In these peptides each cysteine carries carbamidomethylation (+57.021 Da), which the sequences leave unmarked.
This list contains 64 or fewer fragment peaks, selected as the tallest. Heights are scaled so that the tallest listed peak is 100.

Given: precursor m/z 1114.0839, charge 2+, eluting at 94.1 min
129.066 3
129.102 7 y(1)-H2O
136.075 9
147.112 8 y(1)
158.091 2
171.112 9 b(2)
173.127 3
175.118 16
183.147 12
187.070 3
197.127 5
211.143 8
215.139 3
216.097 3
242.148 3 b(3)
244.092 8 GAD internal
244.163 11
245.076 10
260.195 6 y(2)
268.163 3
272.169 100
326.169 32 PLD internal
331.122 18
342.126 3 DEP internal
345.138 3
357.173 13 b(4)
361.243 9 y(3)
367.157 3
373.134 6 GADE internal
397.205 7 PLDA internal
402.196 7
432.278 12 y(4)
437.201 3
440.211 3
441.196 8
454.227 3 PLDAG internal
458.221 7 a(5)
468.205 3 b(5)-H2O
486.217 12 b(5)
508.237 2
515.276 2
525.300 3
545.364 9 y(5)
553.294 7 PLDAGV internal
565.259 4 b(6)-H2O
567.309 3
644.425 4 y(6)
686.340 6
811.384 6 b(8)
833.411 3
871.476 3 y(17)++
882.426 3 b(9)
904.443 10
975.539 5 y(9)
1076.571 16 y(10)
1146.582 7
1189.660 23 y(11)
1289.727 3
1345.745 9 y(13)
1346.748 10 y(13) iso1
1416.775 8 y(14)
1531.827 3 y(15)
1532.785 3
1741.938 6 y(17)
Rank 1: LGADEPLDAGVLTTDDVIATIK
Certainty: 0.99
Modifications: none; Chemical formula: C97H163N23O36; Mass error: -4.4 ppm; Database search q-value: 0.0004; From protein: DNA-directed RNA polymerase subunit beta (rpoB, Q9L0L0); Measured neutral mass: 2226.153 Da
Probably co-isolated: TNDVDGYESVQIAFGEIDPR, 2+, precursor 1113.02. Ions: y(1) (175.118), b(2) (216.097), y(2) (272.169), b(3) (331.122), y(6) (686.340), y(7) (833.411), y(8) (904.443)

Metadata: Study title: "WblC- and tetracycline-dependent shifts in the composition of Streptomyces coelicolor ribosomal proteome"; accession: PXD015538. Organism(s): Streptomyces coelicolor A3(2). The sample: strain: A3(2); material: 70S ribosome fraction; genotype: wblC deletion mutant; treatment: tetracycline; dose: 0.25 µg/ml; time: 2 h. Proteins were digested with trypsin. The measurements used Q Exactive as the mass spectrometer and HCD for fragmentation.